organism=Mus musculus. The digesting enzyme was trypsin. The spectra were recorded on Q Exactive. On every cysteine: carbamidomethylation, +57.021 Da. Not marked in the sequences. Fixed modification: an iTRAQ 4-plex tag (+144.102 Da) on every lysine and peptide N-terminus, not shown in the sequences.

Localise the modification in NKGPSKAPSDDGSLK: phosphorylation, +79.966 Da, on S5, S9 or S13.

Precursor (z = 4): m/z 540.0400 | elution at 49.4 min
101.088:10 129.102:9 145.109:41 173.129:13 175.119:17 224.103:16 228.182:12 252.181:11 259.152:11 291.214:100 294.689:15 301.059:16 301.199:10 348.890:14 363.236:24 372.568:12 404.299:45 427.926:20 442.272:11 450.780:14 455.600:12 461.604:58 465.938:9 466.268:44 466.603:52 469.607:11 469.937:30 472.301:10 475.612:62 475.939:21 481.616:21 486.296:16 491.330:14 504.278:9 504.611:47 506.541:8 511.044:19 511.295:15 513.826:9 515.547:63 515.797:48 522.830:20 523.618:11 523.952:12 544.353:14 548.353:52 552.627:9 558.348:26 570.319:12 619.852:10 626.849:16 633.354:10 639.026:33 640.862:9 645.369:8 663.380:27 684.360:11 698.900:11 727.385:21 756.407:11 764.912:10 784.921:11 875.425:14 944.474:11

The modified site is S9, giving NKGPSKAPS(ph)DDGSLK. Evidence: b6+++ at 348.890, b6++ at 522.830 and b7++ at 558.348. Fits S9. Does not fit S5. Checked against y3 at 491.330, y4 at 548.353 and y5 at 663.380: S9 fits, no fit for S13.

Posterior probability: 98%
Fragment annotation: 291.214 = y1; 404.299 = y2; 491.330 = y3; 548.353 = y4; 663.380 = y5; 259.152 = b1; 294.689 = b3++; 522.830 = b6++; 348.890 = b6+++; 558.348 = b7++; 372.568 = b7+++; 645.369 = y5-H2O; 944.474 = y8-H3PO4; 764.912 = y13-H3PO4++; 513.826 = b6-H2O++; 698.900 = b10-H3PO4++; 756.407 = b11-H3PO4++; 784.921 = b12-H3PO4++; 515.547 = parent-H3PO4++++; 145.109 = tag ion; 515.797 = parent-H3PO4++++ M+1